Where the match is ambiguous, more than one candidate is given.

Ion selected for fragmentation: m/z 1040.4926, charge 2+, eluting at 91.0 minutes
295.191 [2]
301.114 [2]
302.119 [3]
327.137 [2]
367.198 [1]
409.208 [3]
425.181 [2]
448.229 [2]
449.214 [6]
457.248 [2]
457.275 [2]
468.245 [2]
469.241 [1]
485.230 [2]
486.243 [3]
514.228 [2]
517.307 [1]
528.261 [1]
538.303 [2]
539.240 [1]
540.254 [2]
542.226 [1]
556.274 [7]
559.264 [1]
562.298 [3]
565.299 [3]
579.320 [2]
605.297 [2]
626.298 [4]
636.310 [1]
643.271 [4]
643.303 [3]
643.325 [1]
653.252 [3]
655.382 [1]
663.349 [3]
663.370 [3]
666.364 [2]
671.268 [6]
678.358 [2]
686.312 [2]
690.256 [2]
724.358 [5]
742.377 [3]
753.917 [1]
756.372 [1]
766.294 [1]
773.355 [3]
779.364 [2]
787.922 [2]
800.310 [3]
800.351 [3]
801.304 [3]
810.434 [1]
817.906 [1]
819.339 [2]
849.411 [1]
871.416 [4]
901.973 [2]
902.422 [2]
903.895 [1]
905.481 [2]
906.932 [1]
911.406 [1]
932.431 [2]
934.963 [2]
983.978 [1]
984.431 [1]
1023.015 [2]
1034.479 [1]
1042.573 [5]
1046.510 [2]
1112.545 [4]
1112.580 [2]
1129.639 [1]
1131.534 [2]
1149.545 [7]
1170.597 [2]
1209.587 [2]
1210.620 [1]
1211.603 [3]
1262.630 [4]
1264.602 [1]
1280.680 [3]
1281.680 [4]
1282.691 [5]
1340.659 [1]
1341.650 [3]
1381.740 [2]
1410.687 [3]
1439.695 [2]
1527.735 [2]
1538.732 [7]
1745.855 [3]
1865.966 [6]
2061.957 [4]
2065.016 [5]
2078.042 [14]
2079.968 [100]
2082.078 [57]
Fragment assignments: 327.137 [b2]; 449.214 [y3]; 514.228 [a5]; 542.226 [b5]; 562.298 [y4]; 643.271 [a6]; 653.252 [b6-H2O]; 663.349 [y5]; 671.268 [b6]; 800.310 [b7-H2O]; 905.481 [y7]; 1131.534 [y9-H2O]; 1149.545 [y9]; 1262.630 [y10]; 1538.732 [y12]; 2079.968 [prec]
Likeliest peptide: YYGGTEFIDELETLC[Propionamide]QK
Chance of being right: 90%
Close rivals: none in contention
Modifications: propionamide on C15
Molecular formula: C93H138N20O32S
Calculated mass: 2078.9507 Da
Share of listed intensity explained: 37%
Backbone bonds with an ion: 9 of 16
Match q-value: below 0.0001
Protein match: Serine hydroxymethyltransferase, cytosolic (SHMT1, P34896)
Protein positions: 82-98
Taxon: Homo sapiens
Neutral mass: 2078.971 Da

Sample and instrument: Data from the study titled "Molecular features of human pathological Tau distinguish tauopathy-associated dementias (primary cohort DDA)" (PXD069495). The sample was obtained from Homo sapiens. Conditions of this sample: material: cerebral cortex; clinical group: chronic traumatic encephalopathy; extract: sarkosyl-insoluble fraction. enzyme=trypsin. Spectra from timsTOF Pro.